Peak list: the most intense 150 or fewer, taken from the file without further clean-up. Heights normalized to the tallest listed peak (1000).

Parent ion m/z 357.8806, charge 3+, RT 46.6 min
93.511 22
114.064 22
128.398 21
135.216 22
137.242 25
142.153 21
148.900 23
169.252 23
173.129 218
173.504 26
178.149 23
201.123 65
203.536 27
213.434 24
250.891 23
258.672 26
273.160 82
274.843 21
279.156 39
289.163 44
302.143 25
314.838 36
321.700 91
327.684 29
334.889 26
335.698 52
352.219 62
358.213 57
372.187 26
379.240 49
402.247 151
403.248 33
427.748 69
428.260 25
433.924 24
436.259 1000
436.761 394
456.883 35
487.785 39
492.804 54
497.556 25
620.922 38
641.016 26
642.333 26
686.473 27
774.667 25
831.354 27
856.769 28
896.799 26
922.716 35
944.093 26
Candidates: {"SLNNKILNR": "firm"}
PTMs: none | Backbone bonds with an ion: 6 of 8 | From protein: RecQ-mediated genome instability protein 1 (RMI1, Q9H9A7) | Location: 437-445 | Measured neutral mass: 1070.620 Da | Order not shown by the fragments: N4-K5, N8-R9
Ion assignments:
436.259	y7 2+
436.761	y7 2+ M+1
173.129	a2
402.247	y3
427.748	y7-NH3 2+
201.123	b2
492.804	y8 2+
335.698	b6 2+
379.240	y6 2+
289.163	y2
279.156	b5 2+
403.248	y3 M+1

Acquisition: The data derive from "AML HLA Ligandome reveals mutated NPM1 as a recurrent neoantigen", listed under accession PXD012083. The biological source of the sample is Homo sapiens. The sample: material: peripheral blood mononuclear cells; clinical group: acute myeloid leukemia; extract: HLA-bound peptides (immunoprecipitation). The peptides went into the measurement without being digested by a protease. Tandem mass spectra were obtained by CID.